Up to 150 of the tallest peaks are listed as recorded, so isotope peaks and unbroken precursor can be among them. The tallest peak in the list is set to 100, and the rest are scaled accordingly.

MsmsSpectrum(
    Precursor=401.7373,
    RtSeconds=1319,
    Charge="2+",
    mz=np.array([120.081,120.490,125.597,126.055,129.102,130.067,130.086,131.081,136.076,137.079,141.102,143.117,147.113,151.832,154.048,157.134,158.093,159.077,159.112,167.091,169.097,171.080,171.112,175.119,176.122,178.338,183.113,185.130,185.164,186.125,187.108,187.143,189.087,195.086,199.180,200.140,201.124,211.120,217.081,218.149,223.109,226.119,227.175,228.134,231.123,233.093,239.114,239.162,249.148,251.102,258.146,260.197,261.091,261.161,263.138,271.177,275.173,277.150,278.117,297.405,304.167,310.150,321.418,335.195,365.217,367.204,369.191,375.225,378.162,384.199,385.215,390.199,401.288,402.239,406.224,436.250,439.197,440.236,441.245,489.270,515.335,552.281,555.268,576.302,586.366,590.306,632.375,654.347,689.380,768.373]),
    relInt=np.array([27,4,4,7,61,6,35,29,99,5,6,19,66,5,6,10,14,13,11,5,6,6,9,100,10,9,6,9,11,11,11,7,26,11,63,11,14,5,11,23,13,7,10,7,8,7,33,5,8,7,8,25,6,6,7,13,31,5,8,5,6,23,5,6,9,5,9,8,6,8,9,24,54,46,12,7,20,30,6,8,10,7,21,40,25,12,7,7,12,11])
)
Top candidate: IISVDGAK, 0.99
PTMs: none; Chemical formula: C35H63N9O12; Matched intensity: 28%; Bonds covered: 7 of 7; Protein: Homer protein homolog 2 (Homer2, Q9QWW1); Location: 47-54
Peak assignments:
y1	147.11
a2	199.18
y1-H2O	129.10
y6	576.30
y1-NH3	130.09
y3	275.17
y4	390.20
y2	218.15
y2-NH3	201.12
y7	689.38
y2-H2O	200.14
b2	227.18
y3-NH3	258.15
y5	489.27

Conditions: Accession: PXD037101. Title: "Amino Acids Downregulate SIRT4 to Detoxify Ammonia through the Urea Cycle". Sample: Mus musculus. The study asks how amino acids regulate ammonia removal and shows that SIRT4 removes lysine carbamylation from ornithine transcarbamylase (OTC K307) to inactivate it. These two runs are carbamyl-lysine-enriched peptide analyses of mouse liver, used to screen for carbamylated proteins. Sample conditions: material: liver; extract: carbamyl-lysine peptide immunoenrichment. The proteins were cleaved with trypsin. The measurements used Orbitrap Fusion Lumos as the mass spectrometer and HCD for fragmentation.